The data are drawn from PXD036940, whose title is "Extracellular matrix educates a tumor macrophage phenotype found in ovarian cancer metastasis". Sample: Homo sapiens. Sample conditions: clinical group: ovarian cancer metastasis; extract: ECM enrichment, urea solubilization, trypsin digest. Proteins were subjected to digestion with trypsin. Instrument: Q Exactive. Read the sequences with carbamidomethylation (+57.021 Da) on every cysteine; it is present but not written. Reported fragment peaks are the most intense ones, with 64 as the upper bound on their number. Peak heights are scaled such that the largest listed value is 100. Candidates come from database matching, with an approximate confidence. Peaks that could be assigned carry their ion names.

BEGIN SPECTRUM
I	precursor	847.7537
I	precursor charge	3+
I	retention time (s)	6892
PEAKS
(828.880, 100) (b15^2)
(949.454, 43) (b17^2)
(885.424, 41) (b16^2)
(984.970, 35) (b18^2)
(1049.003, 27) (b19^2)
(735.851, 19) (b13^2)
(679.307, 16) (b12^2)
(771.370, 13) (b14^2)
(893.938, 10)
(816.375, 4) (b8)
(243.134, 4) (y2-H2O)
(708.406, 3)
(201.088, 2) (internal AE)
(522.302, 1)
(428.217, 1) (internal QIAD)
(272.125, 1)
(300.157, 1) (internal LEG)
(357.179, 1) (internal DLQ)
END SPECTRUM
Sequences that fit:
#1 KLEGDASDFHEQIADLQAQIAEL (confidence 90%)
Modified residues: none; Calculated monoisotopic mass: 2540.2395 Da; Error: -0.1 ppm; Intensity explained: 95%; From protein: Myosin-11 (MYH11, P35749); Species: Homo sapiens; Neutral mass: 2540.239 Da; Cleavage: one end was not made by the enzyme; Residues the ladder does not order: K1-D8, F9-Q12, I20-L23